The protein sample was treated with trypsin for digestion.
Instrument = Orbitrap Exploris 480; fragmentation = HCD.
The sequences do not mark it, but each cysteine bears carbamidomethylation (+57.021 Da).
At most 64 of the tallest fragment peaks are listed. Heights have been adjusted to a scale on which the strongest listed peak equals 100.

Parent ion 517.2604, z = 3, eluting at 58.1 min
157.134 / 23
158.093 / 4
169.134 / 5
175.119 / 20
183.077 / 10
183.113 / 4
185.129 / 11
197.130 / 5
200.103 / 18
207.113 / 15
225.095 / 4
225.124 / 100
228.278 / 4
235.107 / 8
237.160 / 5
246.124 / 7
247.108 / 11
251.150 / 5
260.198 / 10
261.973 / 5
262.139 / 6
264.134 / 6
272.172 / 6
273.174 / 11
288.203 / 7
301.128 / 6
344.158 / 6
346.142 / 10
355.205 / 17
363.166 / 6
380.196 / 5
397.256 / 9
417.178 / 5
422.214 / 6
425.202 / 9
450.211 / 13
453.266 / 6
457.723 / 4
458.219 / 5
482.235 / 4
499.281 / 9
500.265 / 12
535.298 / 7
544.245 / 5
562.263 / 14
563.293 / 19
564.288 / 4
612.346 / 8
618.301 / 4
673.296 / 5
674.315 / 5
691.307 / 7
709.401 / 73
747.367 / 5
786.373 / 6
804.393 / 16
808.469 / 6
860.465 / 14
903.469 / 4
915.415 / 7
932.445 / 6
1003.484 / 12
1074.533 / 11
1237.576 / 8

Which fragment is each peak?
157.134,a2
185.129,b2
262.139,y2
363.166,int. AQY
380.196,int. LEH
425.202,y3
457.723,y7-H2O++
458.219,y7-NH3++
544.245,y4-H2O
562.263,y4
563.293,b10++
673.296,y5-H2O
674.315,y11-H2O++
691.307,y5
786.373,y6-H2O
804.393,y6
915.415,y7-NH3
932.445,y7
1003.484,y8
1074.533,y9
1237.576,y10

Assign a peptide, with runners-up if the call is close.
LAQYAAQLEHYDK
Confidence in the match: 99%

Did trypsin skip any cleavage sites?
There are none.

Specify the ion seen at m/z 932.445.
The ion y7 accounts for m/z 932.445: the last 7 residues (QLEHYDK), charge 1+.

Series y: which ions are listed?
y2, y3, y4, y5, y6, y7, y8, y9 and y10.